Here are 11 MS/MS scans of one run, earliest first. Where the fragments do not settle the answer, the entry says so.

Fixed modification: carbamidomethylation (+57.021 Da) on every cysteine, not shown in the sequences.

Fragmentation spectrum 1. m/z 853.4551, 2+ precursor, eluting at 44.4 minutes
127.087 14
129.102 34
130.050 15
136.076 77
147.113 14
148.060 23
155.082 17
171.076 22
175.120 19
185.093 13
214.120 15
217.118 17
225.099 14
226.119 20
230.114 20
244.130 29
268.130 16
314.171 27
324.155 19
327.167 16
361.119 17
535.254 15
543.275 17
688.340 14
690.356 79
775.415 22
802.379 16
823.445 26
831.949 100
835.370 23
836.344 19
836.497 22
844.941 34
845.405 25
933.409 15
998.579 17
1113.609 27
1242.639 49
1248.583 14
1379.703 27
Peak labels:
147.11  y1
998.58  y9
1113.61  y10
1242.64  y11
1379.70  y12
690.36  y12²⁺
775.42  y14²⁺
214.12  b2
688.34  b12²⁺
129.10  a1
844.94  parent-NH3²⁺
ID: (carb)-LGIHEDTQNRPALAK (prob. 0.80)

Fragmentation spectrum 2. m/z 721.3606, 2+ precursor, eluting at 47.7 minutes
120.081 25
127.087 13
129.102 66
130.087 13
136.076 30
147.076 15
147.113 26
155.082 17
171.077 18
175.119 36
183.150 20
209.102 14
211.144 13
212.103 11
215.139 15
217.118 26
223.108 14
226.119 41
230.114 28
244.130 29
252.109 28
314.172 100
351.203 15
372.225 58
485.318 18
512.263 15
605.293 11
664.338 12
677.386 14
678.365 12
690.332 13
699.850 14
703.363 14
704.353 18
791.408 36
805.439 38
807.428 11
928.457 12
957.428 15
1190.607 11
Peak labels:
147.11  y1
372.23  y3
1190.61  y11
664.34  y12²⁺
252.11  b2
129.10  y1-H2O
130.09  y1-NH3
ID: (carb)-AHSSM(ox)VGVELPQK (prob. 0.40)

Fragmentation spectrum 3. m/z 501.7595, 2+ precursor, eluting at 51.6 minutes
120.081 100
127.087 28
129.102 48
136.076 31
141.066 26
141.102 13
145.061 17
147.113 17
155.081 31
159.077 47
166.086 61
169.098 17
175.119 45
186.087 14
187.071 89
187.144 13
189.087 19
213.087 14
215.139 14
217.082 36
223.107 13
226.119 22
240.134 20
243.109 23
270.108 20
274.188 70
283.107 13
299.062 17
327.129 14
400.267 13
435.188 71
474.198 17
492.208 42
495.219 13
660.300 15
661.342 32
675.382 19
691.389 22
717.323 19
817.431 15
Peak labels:
175.12  y1
661.34  y5
817.43  y7
186.09  b2
243.11  b3
120.08  imm F
ID: (carb)-AAGVFNPQR (prob. 0.35)

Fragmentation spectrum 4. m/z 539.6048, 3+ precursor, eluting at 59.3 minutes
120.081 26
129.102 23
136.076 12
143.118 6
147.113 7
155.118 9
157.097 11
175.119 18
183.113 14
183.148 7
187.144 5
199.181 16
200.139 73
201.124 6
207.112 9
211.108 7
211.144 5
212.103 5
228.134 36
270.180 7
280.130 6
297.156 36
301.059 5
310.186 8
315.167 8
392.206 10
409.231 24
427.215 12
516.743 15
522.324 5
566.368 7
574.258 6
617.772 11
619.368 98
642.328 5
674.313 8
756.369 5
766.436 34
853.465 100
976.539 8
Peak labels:
175.12  y1
516.74  y8²⁺
574.26  y9²⁺
617.77  y10²⁺
674.31  y11²⁺
157.10  b1
270.18  b2
129.10  a1
136.08  imm Y
ID: (carb)-LLLSDGHSCYRPR (prob. 0.70)

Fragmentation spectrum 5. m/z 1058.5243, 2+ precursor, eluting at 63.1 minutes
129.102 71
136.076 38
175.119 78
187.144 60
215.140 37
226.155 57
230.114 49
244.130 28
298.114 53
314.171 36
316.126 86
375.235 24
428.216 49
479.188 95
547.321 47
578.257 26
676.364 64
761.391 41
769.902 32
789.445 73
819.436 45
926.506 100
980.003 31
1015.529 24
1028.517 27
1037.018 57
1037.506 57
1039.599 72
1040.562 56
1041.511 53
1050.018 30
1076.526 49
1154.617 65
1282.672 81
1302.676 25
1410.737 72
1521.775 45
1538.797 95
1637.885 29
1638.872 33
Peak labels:
175.12  y1
375.24  y3
547.32  y5
676.36  y6
789.45  y7
926.51  y8
1039.60  y9
1154.62  y10
1282.67  y11
1410.74  y12
1538.80  y13
769.90  y13²⁺
819.44  y14²⁺
980.00  y17²⁺
316.13  b3
479.19  b4
578.26  b5
1521.78  y13-NH3
761.39  y13-NH3²⁺
298.11  b3-H2O
1050.02  parent-NH3²⁺
136.08  imm Y
ID: (carb)-NTGYVQQQDLHLETATVR (prob. 0.90)
Calculated monoisotopic mass: 2115.0345 Da | Bonds covered: 14 of 17

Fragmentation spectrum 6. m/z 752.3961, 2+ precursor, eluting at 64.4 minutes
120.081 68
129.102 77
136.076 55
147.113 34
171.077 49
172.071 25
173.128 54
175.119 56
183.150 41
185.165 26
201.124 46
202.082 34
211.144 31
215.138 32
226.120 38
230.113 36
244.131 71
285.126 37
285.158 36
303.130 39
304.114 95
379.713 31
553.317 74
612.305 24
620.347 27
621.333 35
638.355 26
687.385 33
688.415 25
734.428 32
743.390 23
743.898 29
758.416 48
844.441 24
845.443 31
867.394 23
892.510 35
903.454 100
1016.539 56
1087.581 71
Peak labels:
175.12  y1
687.39  y7
903.45  y9
1016.54  y10
1087.58  y11
202.08  b2
303.13  b3
ID: SNTLAISEGEGVLGR at M+1 (prob. 0.99)
Calculated monoisotopic mass: 1501.7736 Da | Bonds covered: 7 of 14

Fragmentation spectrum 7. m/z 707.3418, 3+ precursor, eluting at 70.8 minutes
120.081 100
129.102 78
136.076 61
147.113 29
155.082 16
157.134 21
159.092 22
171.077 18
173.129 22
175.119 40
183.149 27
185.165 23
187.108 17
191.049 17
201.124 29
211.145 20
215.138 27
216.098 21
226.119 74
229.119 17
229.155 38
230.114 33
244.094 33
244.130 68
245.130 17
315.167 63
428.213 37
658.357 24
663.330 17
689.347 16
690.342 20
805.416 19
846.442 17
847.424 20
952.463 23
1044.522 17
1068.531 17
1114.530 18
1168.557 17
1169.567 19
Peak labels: -
ID: unknown

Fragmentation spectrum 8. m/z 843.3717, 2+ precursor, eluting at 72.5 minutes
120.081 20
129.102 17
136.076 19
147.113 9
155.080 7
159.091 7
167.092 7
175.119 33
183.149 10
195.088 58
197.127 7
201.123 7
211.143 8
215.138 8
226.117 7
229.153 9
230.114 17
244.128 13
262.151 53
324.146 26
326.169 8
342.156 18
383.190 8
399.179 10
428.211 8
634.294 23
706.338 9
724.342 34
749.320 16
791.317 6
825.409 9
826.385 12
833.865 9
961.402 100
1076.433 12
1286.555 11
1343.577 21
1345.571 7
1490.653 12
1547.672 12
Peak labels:
175.12  y1
262.15  y2
634.29  y5
749.32  y6
961.40  y8
1076.43  y9
1286.56  y11
1343.58  y12
1490.65  y13
1547.67  y14
195.09  b2
342.16  b3
399.18  b4
724.34  b7
324.15  b3-H2O
706.34  b7-H2O
167.09  a2
833.87  parent-H2O²⁺
155.08  internal GP
183.15  internal PL-CO
211.14  internal PL
326.17  internal PLD
383.19  internal GPLD
120.08  imm F
159.09  imm W
ID: HGFGPLDPDDAWDSR at M+1 (prob. 0.99)
Calculated monoisotopic mass: 1683.7277 Da | Bonds covered: 10 of 14

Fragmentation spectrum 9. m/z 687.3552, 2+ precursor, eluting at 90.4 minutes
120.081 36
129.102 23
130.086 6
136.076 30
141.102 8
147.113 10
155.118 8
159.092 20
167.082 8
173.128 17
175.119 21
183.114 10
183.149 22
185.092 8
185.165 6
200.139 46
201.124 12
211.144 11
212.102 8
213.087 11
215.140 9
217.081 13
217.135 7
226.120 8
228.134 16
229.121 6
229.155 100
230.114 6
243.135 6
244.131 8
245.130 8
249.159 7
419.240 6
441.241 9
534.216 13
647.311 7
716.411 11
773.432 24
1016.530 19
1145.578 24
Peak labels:
175.12  y1
419.24  y3
716.41  y6
773.43  y7
1016.53  y9
1145.58  y10
228.13  b2
200.14  a2
120.08  imm F
159.09  imm W
ID: NIEGWGPLSPFR at M+1 (prob. 0.99)
Calculated monoisotopic mass: 1371.6935 Da | Bonds covered: 6 of 11

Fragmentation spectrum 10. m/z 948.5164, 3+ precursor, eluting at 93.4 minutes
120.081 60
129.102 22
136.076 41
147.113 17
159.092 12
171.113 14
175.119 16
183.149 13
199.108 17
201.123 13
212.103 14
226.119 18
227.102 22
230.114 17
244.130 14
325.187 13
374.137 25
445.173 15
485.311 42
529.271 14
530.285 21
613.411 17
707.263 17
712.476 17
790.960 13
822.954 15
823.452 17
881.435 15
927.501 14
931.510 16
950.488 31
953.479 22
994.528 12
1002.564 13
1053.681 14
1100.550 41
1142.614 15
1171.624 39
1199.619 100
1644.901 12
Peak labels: -
ID: no confident match

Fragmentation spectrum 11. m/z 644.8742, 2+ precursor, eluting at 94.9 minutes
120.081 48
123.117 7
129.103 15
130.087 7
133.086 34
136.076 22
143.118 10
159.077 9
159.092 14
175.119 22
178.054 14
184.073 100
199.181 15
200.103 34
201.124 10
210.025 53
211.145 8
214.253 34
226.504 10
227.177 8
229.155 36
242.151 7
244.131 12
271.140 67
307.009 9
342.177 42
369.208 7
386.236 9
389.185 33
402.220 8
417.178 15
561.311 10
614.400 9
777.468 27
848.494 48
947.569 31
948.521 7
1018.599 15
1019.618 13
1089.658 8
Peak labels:
175.12  y1
614.40  y5
777.47  y6
848.49  y7
947.57  y8
1018.60  y9
200.10  b2
271.14  b3
342.18  b4
242.15  internal VAA
136.08  imm Y
ID: (carb)-GVAAVAYNVLLR (prob. 0.85)
Calculated monoisotopic mass: 1287.7299 Da | Bonds covered: 7 of 11

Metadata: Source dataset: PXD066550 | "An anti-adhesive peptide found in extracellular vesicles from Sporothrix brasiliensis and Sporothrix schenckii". The sample was sourced from Sporothrix sp. Extracellular vesicles were isolated from two sporotrichosis agents, Sporothrix brasiliensis and Sporothrix schenckii, grown on solid medium, and their protein cargo was characterised by label-free proteomics to find shared and species-specific components. Three biological replicates per species were run, mostly in technical duplicate. The peptides come from proteins digested with trypsin. MS instrument: Orbitrap Exploris 480 | fragmentation: HCD.